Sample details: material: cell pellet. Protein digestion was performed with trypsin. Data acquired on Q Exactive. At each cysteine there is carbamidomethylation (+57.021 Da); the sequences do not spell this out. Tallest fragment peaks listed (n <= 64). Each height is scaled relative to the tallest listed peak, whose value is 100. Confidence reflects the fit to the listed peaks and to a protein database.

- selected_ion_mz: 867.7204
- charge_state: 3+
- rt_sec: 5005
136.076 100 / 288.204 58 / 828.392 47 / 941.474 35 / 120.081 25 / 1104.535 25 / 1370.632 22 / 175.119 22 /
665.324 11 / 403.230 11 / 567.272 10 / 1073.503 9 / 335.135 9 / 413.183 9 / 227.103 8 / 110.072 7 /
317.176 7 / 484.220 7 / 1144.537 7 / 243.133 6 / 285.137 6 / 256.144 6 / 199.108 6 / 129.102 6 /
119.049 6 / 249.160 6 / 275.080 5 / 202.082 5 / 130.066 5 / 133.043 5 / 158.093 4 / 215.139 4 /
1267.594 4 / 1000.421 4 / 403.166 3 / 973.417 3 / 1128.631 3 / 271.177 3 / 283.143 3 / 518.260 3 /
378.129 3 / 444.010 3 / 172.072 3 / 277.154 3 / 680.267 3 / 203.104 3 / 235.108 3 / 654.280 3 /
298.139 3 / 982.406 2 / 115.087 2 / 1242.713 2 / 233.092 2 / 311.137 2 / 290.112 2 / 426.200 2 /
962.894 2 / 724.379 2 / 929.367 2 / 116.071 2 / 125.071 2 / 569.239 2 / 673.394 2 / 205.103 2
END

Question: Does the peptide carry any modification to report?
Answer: No reportable modification.

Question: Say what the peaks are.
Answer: 136.076 (imm. Y) | 288.204 (y2) | 828.392 (y6) | 941.474 (y7) | 120.081 (imm. F) | 1104.535 (y8) | 175.119 (y1) | 665.324 (y5) | 403.230 (y3) | 335.135 (internal YGN) | 413.183 (internal PWE) | 484.220 (internal PWEA) | 243.133 (b2) | 249.160 (internal YI-CO) | 275.080 (internal CN) | 133.043 (imm. C(cam)) | 158.093 (y1-NH3) | 215.139 (a2) | 1267.594 (y9) | 1000.421 (b8) | 403.166 (b3) | 271.177 (y2-NH3) | 283.143 (internal YF-CO) | 518.260 (y4) | 378.129 (internal FDD) | 172.072 (internal GN) | 277.154 (internal YI) | 235.108 (internal AY) | 982.406 (b8-H2O) | 311.137 (internal YF) | 929.367 (b7)

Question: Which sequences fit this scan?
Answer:
1) IECNPWEAYGNYYIYFDDLR [0.99]

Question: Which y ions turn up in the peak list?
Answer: y1, y2, y3, y4, y5, y6, y7, y8 and y9.